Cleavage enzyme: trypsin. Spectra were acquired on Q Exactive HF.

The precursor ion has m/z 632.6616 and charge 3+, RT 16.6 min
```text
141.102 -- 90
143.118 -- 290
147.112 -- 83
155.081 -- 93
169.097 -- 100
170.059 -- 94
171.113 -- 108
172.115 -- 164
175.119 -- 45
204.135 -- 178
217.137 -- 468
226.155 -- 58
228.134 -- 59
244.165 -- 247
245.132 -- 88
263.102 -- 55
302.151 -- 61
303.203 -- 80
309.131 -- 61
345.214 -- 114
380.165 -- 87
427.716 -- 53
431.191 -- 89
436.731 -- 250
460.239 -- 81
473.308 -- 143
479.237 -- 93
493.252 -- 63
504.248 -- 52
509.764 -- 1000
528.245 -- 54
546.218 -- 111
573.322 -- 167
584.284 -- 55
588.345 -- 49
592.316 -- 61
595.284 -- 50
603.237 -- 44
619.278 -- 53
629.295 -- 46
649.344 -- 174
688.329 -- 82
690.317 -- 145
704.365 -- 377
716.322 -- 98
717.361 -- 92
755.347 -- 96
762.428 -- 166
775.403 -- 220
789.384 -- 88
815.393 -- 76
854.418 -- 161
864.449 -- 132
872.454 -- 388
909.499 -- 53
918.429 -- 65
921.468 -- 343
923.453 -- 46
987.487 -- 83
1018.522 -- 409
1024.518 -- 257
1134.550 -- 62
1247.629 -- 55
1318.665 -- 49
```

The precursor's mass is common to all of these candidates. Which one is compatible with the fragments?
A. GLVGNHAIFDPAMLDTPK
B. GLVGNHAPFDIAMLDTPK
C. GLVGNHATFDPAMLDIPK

Option A, GLVGNHAIFDPAMLDTPK. Matched b and y ions by option: 18 for A, 11 for B and 6 for C.

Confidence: firm
Fragment ions:
| m/z | ion |
|---|---|
| 872.454 | y8 |
| 704.365 | y6 |
| 143.118 | a2 |
| 1024.518 | b10 |
| 436.731 | y8 2+ |
| 244.165 | y2 |
| 775.403 | y7 |
| 649.344 | b7 |
| 573.322 | y5 |
| 762.428 | b8 |
| 854.418 | y16-H2O 2+ |
| 345.214 | y3 |
| 171.113 | b2 |
| 431.191 | internal FDPA |
| 380.165 | internal GNHA |
| 147.112 | y1 |
| 987.487 | y9 |
| 460.239 | y4 |
| 1134.550 | y10 |
| 309.131 | internal GNH |
| 226.155 | y2-H2O |
| 1247.629 | y11 |
| 528.245 | internal PAMLD |
| 909.499 | b9 |
| 504.248 | b10-NH3 2+ |
| 1318.665 | y12 |
| 629.295 | internal PAMLDT |